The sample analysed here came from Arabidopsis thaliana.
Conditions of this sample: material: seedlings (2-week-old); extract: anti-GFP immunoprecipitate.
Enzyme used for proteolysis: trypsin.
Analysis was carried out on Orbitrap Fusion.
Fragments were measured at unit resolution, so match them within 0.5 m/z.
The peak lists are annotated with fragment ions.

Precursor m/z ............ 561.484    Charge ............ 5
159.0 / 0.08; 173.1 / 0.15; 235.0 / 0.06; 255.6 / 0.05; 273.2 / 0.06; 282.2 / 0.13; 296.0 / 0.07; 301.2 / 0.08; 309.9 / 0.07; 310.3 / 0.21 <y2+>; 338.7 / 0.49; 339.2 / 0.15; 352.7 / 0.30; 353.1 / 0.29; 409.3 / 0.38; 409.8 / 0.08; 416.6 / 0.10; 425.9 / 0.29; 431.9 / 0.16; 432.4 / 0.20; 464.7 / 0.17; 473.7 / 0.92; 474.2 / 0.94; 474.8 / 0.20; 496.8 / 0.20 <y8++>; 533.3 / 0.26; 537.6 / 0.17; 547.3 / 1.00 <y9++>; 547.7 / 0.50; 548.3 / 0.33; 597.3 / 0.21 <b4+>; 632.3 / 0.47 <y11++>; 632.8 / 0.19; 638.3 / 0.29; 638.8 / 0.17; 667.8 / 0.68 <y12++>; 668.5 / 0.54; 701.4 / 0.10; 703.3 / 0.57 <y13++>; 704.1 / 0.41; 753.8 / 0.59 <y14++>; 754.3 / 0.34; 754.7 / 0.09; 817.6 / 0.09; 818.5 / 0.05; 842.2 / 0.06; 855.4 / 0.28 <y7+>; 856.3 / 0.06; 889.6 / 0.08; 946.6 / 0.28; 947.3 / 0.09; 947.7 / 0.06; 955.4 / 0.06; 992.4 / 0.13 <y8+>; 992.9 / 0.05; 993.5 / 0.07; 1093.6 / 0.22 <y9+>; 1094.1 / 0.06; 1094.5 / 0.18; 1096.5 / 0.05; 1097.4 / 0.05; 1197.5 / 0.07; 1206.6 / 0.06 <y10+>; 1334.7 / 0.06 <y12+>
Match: RDH[Carbamidomethyl]MVLLEFVTAAGITHGMDELYK, very low / [Carbamidomethyl]-RDHMVLLEFVTAAGITHGMDELYK, very low / RDHM[Carbamidomethyl]VLLEFVTAAGITHGMDELYK, very low